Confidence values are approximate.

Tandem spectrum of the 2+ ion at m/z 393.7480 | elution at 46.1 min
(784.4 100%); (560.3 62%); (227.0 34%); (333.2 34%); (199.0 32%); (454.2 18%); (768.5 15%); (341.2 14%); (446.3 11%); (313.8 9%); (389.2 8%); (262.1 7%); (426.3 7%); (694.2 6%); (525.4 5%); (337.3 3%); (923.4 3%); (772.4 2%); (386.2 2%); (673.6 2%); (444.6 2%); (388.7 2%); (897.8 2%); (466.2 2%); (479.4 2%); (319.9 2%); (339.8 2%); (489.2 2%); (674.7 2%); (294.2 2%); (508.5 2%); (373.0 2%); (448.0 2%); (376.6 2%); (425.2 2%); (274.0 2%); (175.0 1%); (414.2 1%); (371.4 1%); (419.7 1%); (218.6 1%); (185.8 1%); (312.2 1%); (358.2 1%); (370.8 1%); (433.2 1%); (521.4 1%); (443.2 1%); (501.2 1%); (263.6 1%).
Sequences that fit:
1) IINIASR (0.99)
Chemical formula: C34H63N11O10
Calculated mass: 785.4759 Da
Backbone bonds with an ion: 5 of 6
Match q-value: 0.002
Protein match: 2-[hydroxy(Phenyl)methyl]-succinyl-CoA DH, subunit D (bhsD, A0A975BW47)
Organism: Desulfonema magnum
What each peak is: 199.0 (a2); 227.0 (b2); 262.1 (y2); 333.2 (y3); 337.3 (y6²⁺); 341.2 (b3); 426.3 (a4); 446.3 (y4); 454.2 (b4); 525.4 (b5); 560.3 (y5); 673.6 (y6)

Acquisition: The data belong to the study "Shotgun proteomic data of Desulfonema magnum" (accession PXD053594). Sample origin: Desulfonema magnum str. Montpellier. Recorded for this sample: material: cells; medium: p-cresol; extract: whole-cell lysate, in-solution tryptic digest (shotgun). Digest: trypsin. Source instrument: Bruker Daltonics amaZon series. Fragment tolerance: 0.5 m/z.